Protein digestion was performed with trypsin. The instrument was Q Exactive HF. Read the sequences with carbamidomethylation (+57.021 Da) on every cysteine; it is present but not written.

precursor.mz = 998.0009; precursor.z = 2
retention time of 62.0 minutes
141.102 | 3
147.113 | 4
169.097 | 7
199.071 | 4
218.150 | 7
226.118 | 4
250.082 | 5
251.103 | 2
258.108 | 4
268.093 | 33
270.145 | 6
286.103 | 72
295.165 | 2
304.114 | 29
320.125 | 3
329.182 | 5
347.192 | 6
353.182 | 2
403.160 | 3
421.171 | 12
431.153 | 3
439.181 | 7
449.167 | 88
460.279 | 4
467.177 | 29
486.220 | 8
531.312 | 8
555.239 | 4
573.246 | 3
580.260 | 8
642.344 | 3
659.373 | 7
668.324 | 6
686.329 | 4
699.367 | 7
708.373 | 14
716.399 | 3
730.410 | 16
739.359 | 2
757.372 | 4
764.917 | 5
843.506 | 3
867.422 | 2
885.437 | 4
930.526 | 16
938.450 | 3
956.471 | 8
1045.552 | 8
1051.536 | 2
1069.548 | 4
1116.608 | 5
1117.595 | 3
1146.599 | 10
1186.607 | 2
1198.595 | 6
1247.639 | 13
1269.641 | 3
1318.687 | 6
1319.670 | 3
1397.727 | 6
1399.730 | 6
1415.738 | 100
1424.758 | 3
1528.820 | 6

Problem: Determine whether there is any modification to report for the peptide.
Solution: The answer is yes: acetylation on the N-terminus.

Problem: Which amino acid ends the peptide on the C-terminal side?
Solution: Lysine, K.

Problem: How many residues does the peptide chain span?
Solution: Residue count: 19.

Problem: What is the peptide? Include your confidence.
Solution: (ac)-SSSYLPATTESLALANEAK
P(correct): 0.99

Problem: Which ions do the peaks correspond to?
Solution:
* 141.10 = PA-CO internal
* 147.11 = y1
* 169.10 = PA internal
* 199.07 = b2-H2O
* 218.15 = y2
* 251.10 = SY internal
* 270.15 = PAT internal
* 286.10 = b3-H2O
* 304.11 = b3
* 329.18 = y3-H2O
* 347.19 = y3
* 439.18 = a4
* 449.17 = b4-H2O
* 467.18 = b4
* 580.26 = b5
* 699.37 = y7-NH3
* 708.37 = y14 2+
* 716.40 = y7
* 764.92 = y15 2+
* 1045.55 = y10
* 1146.60 = y11
* 1247.64 = y12
* 1318.69 = y13
* 1397.73 = y14-H2O
* 1415.74 = y14
* 1528.82 = y15

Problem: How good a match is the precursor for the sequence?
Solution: The calculated m/z is 997.9995, so the error is +1.4 ppm.

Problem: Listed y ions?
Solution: y1, y2, y3, y7, y10, y11, y12, y13, y14 and y15.